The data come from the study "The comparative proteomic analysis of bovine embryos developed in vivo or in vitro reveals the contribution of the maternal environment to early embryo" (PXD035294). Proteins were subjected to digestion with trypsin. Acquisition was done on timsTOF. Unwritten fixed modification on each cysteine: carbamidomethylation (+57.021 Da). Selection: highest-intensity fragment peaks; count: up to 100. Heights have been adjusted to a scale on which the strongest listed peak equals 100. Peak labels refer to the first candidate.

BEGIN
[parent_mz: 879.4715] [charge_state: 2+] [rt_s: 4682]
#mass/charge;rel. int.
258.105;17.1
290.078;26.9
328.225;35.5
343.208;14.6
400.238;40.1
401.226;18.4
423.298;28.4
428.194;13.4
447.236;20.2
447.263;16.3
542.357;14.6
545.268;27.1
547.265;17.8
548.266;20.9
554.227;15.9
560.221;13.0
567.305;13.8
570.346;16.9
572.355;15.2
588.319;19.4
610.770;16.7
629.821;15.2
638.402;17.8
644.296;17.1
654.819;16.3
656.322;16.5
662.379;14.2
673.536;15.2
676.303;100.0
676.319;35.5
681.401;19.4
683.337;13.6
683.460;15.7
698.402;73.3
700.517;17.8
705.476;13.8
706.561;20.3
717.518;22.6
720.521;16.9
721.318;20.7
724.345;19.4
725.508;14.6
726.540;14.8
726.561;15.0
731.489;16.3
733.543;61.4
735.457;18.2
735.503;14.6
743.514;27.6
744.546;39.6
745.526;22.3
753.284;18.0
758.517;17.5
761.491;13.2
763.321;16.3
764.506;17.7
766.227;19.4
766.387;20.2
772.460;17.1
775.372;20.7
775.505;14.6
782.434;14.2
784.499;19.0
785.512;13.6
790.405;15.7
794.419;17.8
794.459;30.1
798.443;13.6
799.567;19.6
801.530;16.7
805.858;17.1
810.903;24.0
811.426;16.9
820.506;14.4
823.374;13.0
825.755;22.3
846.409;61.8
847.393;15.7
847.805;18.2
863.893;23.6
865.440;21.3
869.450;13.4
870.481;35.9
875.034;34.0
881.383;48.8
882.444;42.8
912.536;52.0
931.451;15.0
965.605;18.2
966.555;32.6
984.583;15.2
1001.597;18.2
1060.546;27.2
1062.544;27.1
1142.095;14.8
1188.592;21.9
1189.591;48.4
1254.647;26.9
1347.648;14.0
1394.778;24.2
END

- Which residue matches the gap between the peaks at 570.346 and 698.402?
  Observed difference: 128.056. Matching residue: glutamine (Q). Residue mass: 128.059.

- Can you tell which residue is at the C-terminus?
  Arginine, symbol R.

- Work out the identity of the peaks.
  {"b3": 328.225, "y3": 343.208, "b4-H2O": 423.298, "y5": 547.265, "b5": 570.346, "y6": 676.303, "b6": 698.402, "y14++": 766.387, "y7": 775.372, "b7-NH3": 794.459, "y8": 846.409, "b8": 912.536, "b9-NH3": 966.555, "y10": 1060.546, "y11": 1188.592}

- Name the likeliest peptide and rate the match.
  LLTLEQLTAVEM[Oxidation]GAPR
Assignment confidence: very high, 99%

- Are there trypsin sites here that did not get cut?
  It has none.